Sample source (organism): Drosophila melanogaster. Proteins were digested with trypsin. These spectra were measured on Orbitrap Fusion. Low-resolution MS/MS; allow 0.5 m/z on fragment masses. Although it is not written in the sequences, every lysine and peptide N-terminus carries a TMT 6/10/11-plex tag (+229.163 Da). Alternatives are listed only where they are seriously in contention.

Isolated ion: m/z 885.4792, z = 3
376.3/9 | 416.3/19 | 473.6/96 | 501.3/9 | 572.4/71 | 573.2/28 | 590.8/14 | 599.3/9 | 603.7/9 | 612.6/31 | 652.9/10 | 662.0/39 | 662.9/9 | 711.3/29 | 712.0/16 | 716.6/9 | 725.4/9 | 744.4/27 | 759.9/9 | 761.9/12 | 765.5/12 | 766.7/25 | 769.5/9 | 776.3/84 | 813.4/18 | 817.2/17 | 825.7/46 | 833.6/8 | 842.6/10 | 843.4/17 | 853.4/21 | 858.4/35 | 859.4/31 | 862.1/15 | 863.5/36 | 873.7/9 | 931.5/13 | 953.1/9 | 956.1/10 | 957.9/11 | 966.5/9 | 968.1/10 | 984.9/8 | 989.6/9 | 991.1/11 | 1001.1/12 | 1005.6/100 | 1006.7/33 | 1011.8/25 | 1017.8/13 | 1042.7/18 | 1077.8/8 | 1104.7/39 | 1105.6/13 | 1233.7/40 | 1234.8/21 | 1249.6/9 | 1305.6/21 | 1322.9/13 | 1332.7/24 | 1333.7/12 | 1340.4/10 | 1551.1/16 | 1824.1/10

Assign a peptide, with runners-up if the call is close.
EKDFSGTVVEVFNGDAINVR (0.99)

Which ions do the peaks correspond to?
y4 = 501.3; y5 = 572.4; y7 = 744.4; y8 = 858.4; y9 = 1005.6; y11 = 1233.7; y12 = 1332.7; b3^2 = 416.3; b7^2 = 612.6; b8 = 1322.9; b8^2 = 662.0; b10^2 = 776.3; b11^2 = 825.7; b13^2 = 956.1; b14^2 = 984.9; b16^2 = 1077.8; b2 or y13^2 = 716.6; y10 or b6-H2O = 1104.7; y5 iso1 = 573.2; y9 iso1 = 1006.7; y11 iso1 = 1234.8; y12 iso1 = 1333.7

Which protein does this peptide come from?
Staphylococcal nuclease domain-containing protein 1 (Tudor-SN, Q9W0S7), residues 345 to 364.

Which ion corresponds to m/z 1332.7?
Ion y12 is the peak at m/z 1332.7: the last 12 residues (VEVFNGDAINVR), charge 1+.